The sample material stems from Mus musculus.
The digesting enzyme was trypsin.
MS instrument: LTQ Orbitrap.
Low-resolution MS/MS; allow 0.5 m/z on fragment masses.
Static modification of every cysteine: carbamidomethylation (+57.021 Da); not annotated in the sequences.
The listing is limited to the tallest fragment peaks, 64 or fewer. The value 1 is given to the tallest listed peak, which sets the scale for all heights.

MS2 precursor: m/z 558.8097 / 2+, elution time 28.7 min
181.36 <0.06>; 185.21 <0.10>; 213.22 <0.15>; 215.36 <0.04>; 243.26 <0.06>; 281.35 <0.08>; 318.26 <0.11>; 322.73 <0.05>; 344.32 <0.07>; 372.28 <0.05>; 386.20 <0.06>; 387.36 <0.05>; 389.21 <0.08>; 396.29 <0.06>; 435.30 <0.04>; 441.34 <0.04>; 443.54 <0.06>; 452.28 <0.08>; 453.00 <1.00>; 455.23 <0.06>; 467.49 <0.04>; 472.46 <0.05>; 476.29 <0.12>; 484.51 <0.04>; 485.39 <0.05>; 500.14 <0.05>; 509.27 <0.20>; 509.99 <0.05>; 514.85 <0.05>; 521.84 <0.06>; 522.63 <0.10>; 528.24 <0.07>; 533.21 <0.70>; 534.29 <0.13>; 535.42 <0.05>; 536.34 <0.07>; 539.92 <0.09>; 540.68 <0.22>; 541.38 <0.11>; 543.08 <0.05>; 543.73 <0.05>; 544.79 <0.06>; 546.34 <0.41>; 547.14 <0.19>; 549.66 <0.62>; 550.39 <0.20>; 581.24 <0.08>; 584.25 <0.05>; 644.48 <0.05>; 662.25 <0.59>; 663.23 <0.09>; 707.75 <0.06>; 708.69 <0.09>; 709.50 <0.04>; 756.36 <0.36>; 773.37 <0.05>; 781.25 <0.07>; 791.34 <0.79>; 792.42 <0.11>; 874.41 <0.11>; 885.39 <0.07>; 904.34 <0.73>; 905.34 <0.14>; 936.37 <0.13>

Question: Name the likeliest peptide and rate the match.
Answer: VLLEEGSAHR[Label:13C(6)] - 99%

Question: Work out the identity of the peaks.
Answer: y2 = 318.26, y3 = 389.21, y4 = 476.29, y5 = 533.21, y6 = 662.25, y7 = 791.34, y7^2+ = 396.29, y8 = 904.34, y8^2+ = 453.00, y9^2+ = 509.27, b2 = 213.22, b4 = 455.23, b5 = 584.25, b9 = 936.37, y7-18 = 773.37, b8-18 = 781.25, a2 = 185.21, prec-18^2+ = 549.66, y5 isotope = 534.29, y6 isotope = 663.23, y7 isotope = 792.42, y8 isotope = 905.34

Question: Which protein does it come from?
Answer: Ubiquitin-like protein 4A (Ubl4a, P21126), residues 77 to 86; it is shared, with other genes numbering 2.